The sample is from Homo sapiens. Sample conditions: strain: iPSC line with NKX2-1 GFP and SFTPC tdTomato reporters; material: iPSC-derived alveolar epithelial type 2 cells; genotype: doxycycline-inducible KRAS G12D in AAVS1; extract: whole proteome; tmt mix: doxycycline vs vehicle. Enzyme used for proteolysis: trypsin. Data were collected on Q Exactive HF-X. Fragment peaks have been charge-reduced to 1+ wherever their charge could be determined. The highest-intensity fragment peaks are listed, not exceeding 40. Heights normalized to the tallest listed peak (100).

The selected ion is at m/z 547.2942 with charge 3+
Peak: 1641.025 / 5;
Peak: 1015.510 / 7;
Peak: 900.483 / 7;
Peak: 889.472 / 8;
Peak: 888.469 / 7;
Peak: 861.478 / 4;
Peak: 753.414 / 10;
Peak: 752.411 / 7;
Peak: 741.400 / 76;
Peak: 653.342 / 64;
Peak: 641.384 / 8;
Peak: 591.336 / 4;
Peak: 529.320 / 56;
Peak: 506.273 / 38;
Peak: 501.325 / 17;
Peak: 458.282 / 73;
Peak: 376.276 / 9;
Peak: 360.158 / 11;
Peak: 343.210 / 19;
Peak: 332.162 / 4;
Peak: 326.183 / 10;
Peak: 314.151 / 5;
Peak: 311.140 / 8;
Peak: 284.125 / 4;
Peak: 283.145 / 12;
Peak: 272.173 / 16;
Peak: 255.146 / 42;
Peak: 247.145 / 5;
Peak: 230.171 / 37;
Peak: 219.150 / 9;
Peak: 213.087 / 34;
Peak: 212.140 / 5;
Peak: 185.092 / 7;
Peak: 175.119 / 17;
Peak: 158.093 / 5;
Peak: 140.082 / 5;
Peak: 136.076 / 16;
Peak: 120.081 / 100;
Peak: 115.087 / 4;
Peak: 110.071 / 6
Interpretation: (tmt)-K(succ)APDFVFYAPR
Probability correct: 0.90
PTMs: a TMT 6/10/11-plex tag on the N-terminus and succinylation on K1; Chemical formula: C76[13C]4H115N16[15N]O20; Calculated monoisotopic mass: 1638.8609 Da; Share of listed intensity explained: 89%; Stretches of unproven order: P3-D4
Peak identities: imm. F 120.081; imm. Y 136.076; y1-NH3 158.093; y1 175.119; internal PD-CO 185.092; internal PD 213.087; internal FV-CO 219.150; tag ion 230.171; internal FV 247.145; y2-NH3 255.146; y2 272.173; internal FY-CO 283.145; internal APD 284.125; internal FY 311.140; y3-NH3 326.183; internal YAP 332.162; y3 343.210; internal PDF 360.158; b1 458.282; a2 501.325; y4 506.273; b2 529.320; y5 653.342; b4 741.400; y6 752.411; b5 888.469